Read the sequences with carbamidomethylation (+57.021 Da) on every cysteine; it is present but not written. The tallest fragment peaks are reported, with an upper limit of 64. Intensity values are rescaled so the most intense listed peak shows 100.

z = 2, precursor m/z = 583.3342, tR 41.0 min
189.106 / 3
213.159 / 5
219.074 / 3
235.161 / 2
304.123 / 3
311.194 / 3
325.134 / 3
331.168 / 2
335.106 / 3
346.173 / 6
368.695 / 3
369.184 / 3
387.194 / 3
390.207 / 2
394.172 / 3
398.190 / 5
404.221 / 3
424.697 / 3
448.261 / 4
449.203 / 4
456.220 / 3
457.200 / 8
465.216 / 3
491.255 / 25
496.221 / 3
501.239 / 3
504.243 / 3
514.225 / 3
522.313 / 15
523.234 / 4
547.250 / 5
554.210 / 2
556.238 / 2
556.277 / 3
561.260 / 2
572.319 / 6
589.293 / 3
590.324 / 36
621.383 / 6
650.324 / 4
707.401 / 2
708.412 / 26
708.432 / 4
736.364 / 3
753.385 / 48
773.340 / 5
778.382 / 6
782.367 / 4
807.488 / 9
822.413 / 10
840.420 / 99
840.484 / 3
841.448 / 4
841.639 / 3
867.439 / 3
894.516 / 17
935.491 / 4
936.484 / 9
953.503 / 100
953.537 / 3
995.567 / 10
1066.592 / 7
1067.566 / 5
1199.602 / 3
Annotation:
404.221 → y3 +QTR
491.255 → y4 +S
590.324 → y5 +V
753.385 → y6 +Y
840.420 → y7 +S
953.503 → y8 +L
1066.592 → y9 +I
213.159 → b2 +VI
387.194 → y3-NH3
572.319 → y5-H2O
736.364 → y6-NH3
822.413 → y7-H2O
935.491 → y8-H2O
936.484 → y8-NH3
Proposed sequence: VILSYVSQTR - 99%
Calculated monoisotopic mass: 1164.6503 Da
Error: +3.1 ppm
Share of listed intensity explained: 60%
Bond coverage: 7 of 9
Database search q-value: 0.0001
Measured neutral mass: 1164.654 Da
Order not shown by the fragments: Q8-R10

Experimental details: Enzyme used for proteolysis: trypsin. Instrument for these spectra: timsTOF Pro.